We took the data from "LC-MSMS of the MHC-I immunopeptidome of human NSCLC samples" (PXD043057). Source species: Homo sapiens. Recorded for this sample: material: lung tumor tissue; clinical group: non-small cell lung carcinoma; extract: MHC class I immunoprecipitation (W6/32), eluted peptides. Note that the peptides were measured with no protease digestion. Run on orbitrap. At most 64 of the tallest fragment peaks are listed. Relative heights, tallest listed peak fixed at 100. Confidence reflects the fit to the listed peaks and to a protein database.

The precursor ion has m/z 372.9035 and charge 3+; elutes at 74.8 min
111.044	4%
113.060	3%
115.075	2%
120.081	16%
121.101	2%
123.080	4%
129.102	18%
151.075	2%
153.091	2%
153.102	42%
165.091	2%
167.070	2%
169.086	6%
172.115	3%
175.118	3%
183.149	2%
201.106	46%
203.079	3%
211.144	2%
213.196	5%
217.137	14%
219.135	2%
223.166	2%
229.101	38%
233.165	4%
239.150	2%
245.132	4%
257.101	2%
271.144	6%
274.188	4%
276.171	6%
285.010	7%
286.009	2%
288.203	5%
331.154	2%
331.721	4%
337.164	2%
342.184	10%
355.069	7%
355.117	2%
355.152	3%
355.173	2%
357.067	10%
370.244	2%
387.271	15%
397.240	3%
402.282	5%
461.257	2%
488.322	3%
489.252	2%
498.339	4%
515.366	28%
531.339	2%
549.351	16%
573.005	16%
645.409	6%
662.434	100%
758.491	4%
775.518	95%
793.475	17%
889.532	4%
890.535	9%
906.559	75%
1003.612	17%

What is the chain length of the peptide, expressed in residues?
9 amino acid residues.

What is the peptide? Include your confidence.
LPMLFKVRL
ID confidence: 0.99

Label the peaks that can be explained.
120.081 (imm F), 183.149 (a2), 201.106 (int. PM-CO), 211.144 (b2), 217.137 (int. ML-CO), 229.101 (int. PM), 245.132 (int. ML), 276.171 (int. FK), 288.203 (y2), 331.721 (y5++), 342.184 (b3), 370.244 (y3-NH3), 387.271 (y3), 488.322 (int. LFKV), 489.252 (int. PMLF), 498.339 (y4-NH3), 515.366 (y4), 531.339 (int. FKVR), 645.409 (y5-NH3), 662.434 (y5), 758.491 (y6-NH3), 775.518 (y6), 889.532 (y7-NH3), 906.559 (y7), 1003.612 (y8)

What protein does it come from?
Exportin-1 (XPO1, O14980), residues 410 to 418.

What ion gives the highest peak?
The ion y5 gives the peak at m/z 662.434; it corresponds to the last 5 residues (FKVRL), charge 1+.